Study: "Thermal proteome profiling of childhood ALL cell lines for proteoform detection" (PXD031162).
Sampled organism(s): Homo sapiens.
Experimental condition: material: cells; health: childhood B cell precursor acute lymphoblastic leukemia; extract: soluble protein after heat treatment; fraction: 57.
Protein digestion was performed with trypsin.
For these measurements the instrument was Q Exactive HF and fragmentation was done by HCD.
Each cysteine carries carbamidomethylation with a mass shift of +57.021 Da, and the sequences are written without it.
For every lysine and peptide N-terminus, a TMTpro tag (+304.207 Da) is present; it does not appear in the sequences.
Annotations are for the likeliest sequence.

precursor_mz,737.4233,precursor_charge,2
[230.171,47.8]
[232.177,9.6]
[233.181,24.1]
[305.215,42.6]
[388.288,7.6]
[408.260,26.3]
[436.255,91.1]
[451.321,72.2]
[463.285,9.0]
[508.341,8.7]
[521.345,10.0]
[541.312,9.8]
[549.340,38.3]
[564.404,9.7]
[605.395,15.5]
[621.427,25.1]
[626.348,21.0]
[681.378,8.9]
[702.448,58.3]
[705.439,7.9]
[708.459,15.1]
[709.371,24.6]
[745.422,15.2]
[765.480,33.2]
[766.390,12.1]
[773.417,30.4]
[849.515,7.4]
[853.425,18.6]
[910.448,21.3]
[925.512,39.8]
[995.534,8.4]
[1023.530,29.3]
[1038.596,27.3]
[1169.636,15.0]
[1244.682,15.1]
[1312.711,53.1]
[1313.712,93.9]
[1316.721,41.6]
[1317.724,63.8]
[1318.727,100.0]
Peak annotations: y1 = 451.321, y2 = 564.404, y3 = 621.427, y4 = 708.459, y5 = 765.480, y6 = 925.512, y7 = 1038.596, b1 = 436.255, b2 = 549.340, b3 = 709.371, b4 = 766.390, b5 = 853.425, b6 = 910.448, b7 = 1023.530, a1 = 408.260, a2 = 521.345, a3 = 681.378, a7 = 995.534, whole tag = 305.215
ID: MICGSGLK [very high, 99%]
Calculated monoisotopic mass: 1472.8340 Da | Precursor error: -1.3 ppm | Share of listed intensity explained: 46% | Cleavages seen: 7 of 7 | Protein: Acetyl-CoA acetyltransferase, cytosolic (ACAT2, Q9BWD1) | Location: 90-97 | Taxon: Homo sapiens | Measured neutral mass: 1472.832 Da